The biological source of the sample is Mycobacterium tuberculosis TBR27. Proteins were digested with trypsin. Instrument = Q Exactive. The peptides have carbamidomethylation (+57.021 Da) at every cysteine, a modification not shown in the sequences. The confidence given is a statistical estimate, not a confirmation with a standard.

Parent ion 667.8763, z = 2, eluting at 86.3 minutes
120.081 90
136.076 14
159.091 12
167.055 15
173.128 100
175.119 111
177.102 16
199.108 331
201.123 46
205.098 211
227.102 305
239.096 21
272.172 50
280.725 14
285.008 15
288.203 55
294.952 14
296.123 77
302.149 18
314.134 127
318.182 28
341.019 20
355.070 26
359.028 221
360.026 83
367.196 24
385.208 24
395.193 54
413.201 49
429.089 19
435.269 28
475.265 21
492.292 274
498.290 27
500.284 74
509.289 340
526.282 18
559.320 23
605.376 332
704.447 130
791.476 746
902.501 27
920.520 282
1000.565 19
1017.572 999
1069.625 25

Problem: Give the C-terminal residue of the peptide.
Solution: The residue is arginine (R).

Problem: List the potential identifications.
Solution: FGIPESVLGFLR - 99%

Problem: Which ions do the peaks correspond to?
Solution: 175.119 [y1], 288.203 [y2], 435.269 [y3], 492.292 [y4], 605.376 [y5], 704.447 [y6], 791.476 [y7], 920.520 [y8], 1017.572 [y9], 509.289 [y9 2+], 205.098 [b2], 318.182 [b3], 475.265 [y4-NH3], 902.501 [y8-H2O], 500.284 [y9-H2O 2+], 177.102 [a2], 199.108 [int(PE-CO)], 227.102 [int(PE)], 296.123 [int(PES-H2O)], 314.134 [int(PES)], 413.201 [int(PESV)], 526.282 [int(PESVL)], 120.081 [immonium F]

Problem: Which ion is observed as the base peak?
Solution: The peak at m/z 1017.572 comes from y9, that is, the last 9 residues (PESVLGFLR), charge 1+.

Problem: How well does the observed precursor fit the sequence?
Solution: From the calculated m/z, 667.8770, an error of -1.0 ppm follows.

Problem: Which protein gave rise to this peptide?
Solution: Pyruvate carboxylase (pca, A0A2I7WB55), residues 897 to 908 (not unique: other genes encoding it, 3).

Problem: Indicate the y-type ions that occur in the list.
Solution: y1, y2, y3, y4, y5, y6, y7, y8 and y9.